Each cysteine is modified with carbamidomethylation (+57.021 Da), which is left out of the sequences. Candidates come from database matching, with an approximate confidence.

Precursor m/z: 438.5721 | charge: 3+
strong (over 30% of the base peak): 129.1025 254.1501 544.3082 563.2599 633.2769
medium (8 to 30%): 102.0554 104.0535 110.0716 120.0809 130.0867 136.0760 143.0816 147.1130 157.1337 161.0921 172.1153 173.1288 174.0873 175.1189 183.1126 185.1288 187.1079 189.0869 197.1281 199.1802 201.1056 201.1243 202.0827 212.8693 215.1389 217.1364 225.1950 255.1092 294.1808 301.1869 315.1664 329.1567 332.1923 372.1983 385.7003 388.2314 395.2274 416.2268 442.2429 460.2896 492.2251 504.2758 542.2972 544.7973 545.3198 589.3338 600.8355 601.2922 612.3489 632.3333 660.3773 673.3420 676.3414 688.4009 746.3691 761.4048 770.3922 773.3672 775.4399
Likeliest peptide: RGTTKPMFTFK [very high, 99%]
Modifications: none; Chemical formula: C60H96N16O15S; Intensity explained: 25%; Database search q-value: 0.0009; Species: Mus musculus; Measured neutral mass: 1312.694 Da; Residues the ladder does not order: R1-T4
Fragment ions: 104.0535 (imm(M)) | 120.0809 (imm(F)) | 129.1025 (y1-H2O) | 130.0867 (y1-NH3) | 147.1130 (y1) | 294.1808 (y2) | 385.7003 (y6++) | 388.2314 (a4) | 395.2274 (y3) | 416.2268 (b4) | 542.2972 (y4) | 673.3420 (y5) | 770.3922 (y6)

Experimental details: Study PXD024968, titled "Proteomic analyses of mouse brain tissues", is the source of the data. The analysed material came from Mus musculus. Enzyme used for proteolysis: trypsin. The measurements used Q Exactive HF as the mass spectrometer and HCD for fragmentation.